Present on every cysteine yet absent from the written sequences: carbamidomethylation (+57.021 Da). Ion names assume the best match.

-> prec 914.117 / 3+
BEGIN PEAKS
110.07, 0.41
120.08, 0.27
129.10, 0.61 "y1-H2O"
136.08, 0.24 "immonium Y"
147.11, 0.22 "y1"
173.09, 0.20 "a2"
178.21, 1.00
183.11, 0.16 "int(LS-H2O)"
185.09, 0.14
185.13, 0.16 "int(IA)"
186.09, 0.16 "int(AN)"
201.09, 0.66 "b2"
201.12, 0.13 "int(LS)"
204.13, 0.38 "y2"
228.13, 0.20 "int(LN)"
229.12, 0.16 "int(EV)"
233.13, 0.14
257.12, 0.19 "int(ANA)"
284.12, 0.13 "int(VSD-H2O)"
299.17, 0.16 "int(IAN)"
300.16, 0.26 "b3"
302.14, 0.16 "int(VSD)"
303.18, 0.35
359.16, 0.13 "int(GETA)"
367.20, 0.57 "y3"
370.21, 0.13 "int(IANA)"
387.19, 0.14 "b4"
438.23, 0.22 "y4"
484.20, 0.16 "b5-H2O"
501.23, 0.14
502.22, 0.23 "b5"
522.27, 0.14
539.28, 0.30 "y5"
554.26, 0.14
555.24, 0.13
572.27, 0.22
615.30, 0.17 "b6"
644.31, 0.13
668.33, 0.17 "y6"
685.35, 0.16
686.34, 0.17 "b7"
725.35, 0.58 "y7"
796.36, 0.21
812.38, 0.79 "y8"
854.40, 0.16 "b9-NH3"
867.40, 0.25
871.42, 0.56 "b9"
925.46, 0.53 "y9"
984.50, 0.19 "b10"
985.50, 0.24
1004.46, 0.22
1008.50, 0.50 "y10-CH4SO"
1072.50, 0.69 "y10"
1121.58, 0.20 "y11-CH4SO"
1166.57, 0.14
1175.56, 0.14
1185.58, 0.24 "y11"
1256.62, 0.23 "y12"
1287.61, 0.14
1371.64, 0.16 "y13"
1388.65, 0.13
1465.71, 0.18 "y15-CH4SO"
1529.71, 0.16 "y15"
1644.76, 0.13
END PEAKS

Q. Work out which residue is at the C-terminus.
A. Lysine (K)

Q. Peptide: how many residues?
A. Residues: 27.

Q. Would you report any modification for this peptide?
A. Yes, namely oxidation on M18.

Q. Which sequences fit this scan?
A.
1. AEVSDIANAILNGTDAIM(ox)LSGETAYGK 99%

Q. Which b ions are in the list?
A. b2, b3, b4, b5, b6, b7, b9 and b10.